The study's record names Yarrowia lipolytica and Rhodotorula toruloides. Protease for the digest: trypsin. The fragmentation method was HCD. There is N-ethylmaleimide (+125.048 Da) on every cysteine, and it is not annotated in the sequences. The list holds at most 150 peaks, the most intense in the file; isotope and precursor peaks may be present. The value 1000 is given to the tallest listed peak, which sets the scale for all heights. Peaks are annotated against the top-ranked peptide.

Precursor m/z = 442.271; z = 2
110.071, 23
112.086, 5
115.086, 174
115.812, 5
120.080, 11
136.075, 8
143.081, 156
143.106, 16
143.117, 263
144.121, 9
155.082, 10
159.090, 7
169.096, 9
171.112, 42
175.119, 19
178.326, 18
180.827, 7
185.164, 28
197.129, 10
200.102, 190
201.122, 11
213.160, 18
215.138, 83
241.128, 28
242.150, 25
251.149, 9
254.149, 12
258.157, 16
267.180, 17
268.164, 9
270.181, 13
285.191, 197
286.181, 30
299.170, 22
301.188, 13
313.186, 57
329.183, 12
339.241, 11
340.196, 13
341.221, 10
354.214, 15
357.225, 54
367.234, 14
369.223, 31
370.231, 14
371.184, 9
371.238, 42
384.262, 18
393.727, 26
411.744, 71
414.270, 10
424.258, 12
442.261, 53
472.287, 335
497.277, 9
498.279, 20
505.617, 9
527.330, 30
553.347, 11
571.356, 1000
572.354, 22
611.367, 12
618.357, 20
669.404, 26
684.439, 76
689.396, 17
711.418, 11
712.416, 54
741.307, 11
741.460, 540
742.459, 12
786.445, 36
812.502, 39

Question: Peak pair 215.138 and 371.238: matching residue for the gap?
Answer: The separation is 156.100, consistent with arginine (R) at residue mass 156.101.

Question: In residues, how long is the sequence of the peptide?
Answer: A total of 9 residues.

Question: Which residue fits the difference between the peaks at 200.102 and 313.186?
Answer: A gap of 113.084 fits leucine or isoleucine (L/I), residue mass 113.084.

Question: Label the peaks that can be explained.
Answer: 112.086: Imm-R-NH3; 115.086: a2; 143.081: b2; 143.117: internal GI-CO; 144.121: internal GI-CO M+1; 171.112: internal GI; 185.164: internal IV-CO; 197.129: y2-H2O; 200.102: b3; 201.122: internal VT; 213.160: internal IV; 215.138: y2; 242.150: internal AGI; 258.157: internal TR; 270.181: internal GIV; 285.191: a4; 286.181: y5^2+; 313.186: b4; 354.214: y3-NH3; 357.225: internal VTR; 371.238: y3; 472.287: y4; 553.347: y5-H2O; 571.356: y5; 572.354: y5 M+1; 669.404: b7; 684.439: y6; 741.460: y7; 742.459: y7 M+1; 812.502: y8

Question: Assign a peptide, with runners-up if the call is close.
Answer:
1. AAGIVTRPV: 99%

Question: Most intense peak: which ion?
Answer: Peak m/z 571.356 -> y5: the last 5 residues (VTRPV), charge 1+.

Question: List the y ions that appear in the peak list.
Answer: y2, y3, y4, y5, y6, y7 and y8.